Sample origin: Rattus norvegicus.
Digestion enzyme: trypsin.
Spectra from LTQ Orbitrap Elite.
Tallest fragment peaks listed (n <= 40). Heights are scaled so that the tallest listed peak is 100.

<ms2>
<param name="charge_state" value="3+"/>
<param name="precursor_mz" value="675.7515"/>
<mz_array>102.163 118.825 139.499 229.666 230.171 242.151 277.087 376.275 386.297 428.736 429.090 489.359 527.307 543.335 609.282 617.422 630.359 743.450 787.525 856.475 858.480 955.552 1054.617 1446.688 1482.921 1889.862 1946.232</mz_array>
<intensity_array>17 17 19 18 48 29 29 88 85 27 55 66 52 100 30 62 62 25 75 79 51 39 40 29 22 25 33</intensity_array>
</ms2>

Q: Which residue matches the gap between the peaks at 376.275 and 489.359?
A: Observed difference: 113.084. Matching residue: leucine or isoleucine (L/I). Residue mass: 113.084.

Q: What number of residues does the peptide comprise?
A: 15 residues in total.

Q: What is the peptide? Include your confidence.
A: (tmt)-EAIPSEVVLAGIQLK(tmt)
Match probability: 0.99

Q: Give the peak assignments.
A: [(376.275, "y1"), (489.359, "y2"), (617.422, "y3"), (787.525, "y5"), (1482.921, "y12"), (543.335, "b3"), (856.475, "b6"), (1054.617, "b8"), (242.151, "int(IQ)"), (230.171, "tag ion")]

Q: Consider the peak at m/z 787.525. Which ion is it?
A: The peak at m/z 787.525 is the ion y5, which here means the last 5 residues (GIQLK), charge 1+.

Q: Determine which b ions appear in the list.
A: b3, b6 and b8.